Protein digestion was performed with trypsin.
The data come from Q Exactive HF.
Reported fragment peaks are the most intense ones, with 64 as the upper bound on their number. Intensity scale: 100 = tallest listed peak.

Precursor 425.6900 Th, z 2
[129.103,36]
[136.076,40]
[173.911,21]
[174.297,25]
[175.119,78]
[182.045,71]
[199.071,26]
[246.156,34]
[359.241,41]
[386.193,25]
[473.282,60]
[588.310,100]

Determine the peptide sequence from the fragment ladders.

The precursor, m/z 425.6900 with charge state 2+, has neutral mass 849.365 Da.

Stepping through the y ions from the C-terminus, beginning from water plus a proton (19.018):
y1 175.119: +156.101 = R
y2 246.156: +71.037 = A
y3 359.241: +113.085 = L/I
y4 473.282: +114.041 = N
y5 588.310: +115.028 = D
MH+ - last y ion: 262.06 = a gap (could be D + M(+15.99), or M + M, in either order)

Combined: {262.06}DNLAR. These steps give only the mass of each gap. I and L are not distinguished.

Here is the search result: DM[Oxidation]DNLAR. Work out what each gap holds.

DM[Oxidation] accounts for the 262.06 gap (calc. 262.062).
Its calculated mass is 849.365 Da, and the precursor gives 849.365.

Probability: 99%
Interpreted peaks: y1 175.119; b2-CH4SO 199.071; y2 246.156; y3 359.241; y4 473.282; y5 588.310